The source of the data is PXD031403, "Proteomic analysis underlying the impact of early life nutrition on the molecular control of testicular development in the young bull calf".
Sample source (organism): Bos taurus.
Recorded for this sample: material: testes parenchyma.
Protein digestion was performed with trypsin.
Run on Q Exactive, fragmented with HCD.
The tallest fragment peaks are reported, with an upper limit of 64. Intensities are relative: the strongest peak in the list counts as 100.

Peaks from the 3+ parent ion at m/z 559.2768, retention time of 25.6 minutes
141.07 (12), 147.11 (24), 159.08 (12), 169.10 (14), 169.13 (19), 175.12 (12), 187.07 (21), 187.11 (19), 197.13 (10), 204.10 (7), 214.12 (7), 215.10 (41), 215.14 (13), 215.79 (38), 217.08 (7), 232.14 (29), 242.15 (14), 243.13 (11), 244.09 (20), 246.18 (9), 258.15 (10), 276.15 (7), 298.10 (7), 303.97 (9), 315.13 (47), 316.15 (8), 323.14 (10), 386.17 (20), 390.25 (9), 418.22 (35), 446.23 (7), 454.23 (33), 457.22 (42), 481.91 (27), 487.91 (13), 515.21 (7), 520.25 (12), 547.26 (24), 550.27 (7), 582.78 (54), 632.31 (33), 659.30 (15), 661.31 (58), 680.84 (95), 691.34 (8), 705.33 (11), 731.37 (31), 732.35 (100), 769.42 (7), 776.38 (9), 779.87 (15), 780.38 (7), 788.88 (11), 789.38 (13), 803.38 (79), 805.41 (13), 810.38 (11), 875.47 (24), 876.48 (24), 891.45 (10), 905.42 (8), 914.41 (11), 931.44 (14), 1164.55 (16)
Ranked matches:
1. VDTPVGSESGDRTVEK [99%]
Calculated monoisotopic mass: 1674.8061 Da
Mass error: +1.5 ppm
Source protein: Biorientation of chromosomes in cell division 1 like 1 (BOD1L1, A0AAA9T5M5)
Position in protein: 1380-1395
Protein's organism: Bos taurus
Order taken from the database: G6-E8, S9-V14
Ion assignments:
  147.11 y_1
  187.11 a_2
  215.10 b_2
  258.15 y_2-H2O
  276.15 y_2
  316.15 b_3
  446.23 y_8++
  454.23 y_13+++
  487.91 y_14+++
  582.78 y_11++
  632.31 y_12++
  680.84 y_13++
  731.37 y_14++
  779.87 y_15-H2O++
  788.88 y_15++
  789.38 y_15++ 13C
  891.45 y_8
  1164.55 y_11